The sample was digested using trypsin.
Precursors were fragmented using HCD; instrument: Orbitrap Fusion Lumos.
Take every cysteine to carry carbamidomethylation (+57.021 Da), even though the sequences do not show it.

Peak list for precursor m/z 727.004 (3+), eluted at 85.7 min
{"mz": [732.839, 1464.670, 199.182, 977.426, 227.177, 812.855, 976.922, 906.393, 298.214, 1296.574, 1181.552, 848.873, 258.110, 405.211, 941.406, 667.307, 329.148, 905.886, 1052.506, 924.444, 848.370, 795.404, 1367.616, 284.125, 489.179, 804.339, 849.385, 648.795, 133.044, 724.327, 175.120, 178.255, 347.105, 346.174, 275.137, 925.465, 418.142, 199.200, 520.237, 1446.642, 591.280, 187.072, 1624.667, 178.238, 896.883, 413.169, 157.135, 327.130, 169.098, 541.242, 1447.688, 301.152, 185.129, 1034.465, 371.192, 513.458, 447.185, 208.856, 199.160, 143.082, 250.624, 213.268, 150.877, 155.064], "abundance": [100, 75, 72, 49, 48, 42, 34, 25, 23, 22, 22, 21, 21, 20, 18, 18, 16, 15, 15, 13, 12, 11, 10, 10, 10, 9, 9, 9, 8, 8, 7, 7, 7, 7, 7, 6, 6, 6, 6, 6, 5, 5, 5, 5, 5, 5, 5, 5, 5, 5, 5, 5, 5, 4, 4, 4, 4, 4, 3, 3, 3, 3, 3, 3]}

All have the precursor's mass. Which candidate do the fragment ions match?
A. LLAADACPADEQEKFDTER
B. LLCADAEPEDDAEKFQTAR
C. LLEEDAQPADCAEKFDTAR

The answer is LLAADACPADEQEKFDTER, option A.

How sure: firm, 99%
Fragment ions: y12++ (732.84) | y12 (1464.67) | a2 (199.18) | y17++ isotope (977.43) | b2 (227.18) | y13++ (812.86) | y17++ (976.92) | y15++ isotope (906.39) | b3 (298.21) | y10 (1296.57) | y9 (1181.55) | y14++ isotope (848.87) | internal-EQ (258.11) | y3 (405.21) | y16++ (941.41) | y5 (667.31) | internal-AADA (329.15) | y15++ (905.89) | y8 (1052.51) | y7 (924.44) | y14++ (848.37) | y6 (795.40) | y11 (1367.62) | internal-PAD (284.13) | y13-NH3++ (804.34) | y10++ (648.80) | immonium C(cam) (133.04) | y12-NH3++ (724.33) | y1 (175.12) | internal-DAC (347.11) | internal-ADAC (418.14) | y4 (520.24) | y9++ (591.28) | internal-AD (187.07) | y15-H2O++ (896.88) | internal-PADE (413.17) | internal-LA-CO (157.14) | internal-PA (169.10) | internal-LA (185.13) | internal-LAAD (371.19) | internal-AA (143.08)